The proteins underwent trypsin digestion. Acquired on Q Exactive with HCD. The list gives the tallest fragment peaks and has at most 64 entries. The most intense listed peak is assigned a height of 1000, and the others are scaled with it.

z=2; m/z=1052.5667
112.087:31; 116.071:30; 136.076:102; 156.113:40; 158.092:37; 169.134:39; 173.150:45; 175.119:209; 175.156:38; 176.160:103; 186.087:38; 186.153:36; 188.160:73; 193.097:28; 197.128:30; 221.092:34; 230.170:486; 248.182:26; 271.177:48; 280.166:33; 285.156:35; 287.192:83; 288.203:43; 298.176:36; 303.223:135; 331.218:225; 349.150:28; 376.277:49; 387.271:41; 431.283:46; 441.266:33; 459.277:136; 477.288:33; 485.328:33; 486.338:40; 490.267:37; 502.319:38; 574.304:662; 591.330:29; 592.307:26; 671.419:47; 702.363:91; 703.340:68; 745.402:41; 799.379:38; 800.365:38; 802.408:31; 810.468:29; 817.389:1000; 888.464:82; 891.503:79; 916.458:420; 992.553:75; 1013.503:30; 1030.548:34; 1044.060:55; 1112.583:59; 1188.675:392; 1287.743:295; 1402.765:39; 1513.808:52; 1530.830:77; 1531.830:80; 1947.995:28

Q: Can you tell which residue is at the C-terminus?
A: Arginine, R.

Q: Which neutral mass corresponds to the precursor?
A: That works out to 2103.119 Da: (m/z − 1.00728) × 2.

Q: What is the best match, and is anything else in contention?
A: [TMT6plex]-TQDQDVPVTGYGQVVLR (firm)

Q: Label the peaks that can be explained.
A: 817.389 = b5, 574.304 = b3, 230.170 = cleaved tag, 916.458 = b6, 1188.675 = y11, 1287.743 = y12, 331.218 = b1, 175.119 = y1, 459.277 = b2, 303.223 = a1, 136.076 = Y immonium, 702.363 = b4, 888.464 = a6, 1531.830 = y14 isotope, 891.503 = y8, 1530.830 = y14, 992.553 = y9, 1112.583 = b8, 1044.060 = precursor-NH3++, 1513.808 = y14-NH3, 271.177 = y2-NH3, 671.419 = y6, 431.283 = a2, 288.203 = y2, 387.271 = y3, 486.338 = y4, 1402.765 = y13, 169.134 = int VP-CO, 186.087 = int GQ, 800.365 = b5-NH3, 799.379 = b5-H2O, 158.092 = y1-NH3, 298.176 = int PVT, 285.156 = int GQV, 221.092 = int GY, 280.166 = int PVT-H2O, 441.266 = b2-H2O, 112.087 = R-NH3 immonium, 1013.503 = b7, 197.128 = int VP, 349.150 = int YGQ, 193.097 = int GY-CO

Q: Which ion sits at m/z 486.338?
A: m/z 486.338 represents y4, namely the last 4 residues (VVLR), charge 1+.

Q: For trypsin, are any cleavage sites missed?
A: No missed sites.

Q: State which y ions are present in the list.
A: y1, y2, y3, y4, y6, y8, y9, y11, y12, y13 and y14.